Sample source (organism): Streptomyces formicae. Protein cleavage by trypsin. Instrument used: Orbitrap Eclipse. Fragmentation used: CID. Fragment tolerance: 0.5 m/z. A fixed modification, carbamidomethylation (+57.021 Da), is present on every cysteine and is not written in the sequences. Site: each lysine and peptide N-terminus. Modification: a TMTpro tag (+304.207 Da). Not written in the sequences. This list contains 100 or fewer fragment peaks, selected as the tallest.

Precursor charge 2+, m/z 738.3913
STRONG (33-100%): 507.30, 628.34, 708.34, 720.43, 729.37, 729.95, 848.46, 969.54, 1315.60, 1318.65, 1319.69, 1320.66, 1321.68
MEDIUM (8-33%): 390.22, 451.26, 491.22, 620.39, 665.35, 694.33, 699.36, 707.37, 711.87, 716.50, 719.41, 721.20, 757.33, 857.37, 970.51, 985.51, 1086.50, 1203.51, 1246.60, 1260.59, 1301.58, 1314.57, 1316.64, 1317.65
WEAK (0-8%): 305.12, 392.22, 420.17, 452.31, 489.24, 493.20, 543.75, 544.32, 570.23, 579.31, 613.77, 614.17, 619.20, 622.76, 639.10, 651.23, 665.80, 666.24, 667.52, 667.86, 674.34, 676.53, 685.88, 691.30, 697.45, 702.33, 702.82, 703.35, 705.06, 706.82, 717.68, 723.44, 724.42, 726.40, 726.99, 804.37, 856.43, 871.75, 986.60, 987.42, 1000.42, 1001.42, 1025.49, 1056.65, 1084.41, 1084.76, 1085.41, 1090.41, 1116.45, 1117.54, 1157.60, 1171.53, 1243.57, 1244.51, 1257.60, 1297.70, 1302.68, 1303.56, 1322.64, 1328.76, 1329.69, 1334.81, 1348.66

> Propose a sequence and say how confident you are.
* SDLVEHTASGR	0.99

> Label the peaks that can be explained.
390.22 -> y4; 392.22 -> b1; 489.24 -> b2-H2O; 491.22 -> y5; 507.30 -> b2; 620.39 -> b3; 628.34 -> y6; 719.41 -> b4; 729.37 -> p-H2O^2; 757.33 -> y7; 848.46 -> b5; 856.43 -> y8; 969.54 -> y9; 970.51 -> y9+i; 985.51 -> b6; 986.60 -> b6+i; 1086.50 -> b7; 1157.60 -> b8; 1301.58 -> b10; 1302.68 -> b10+i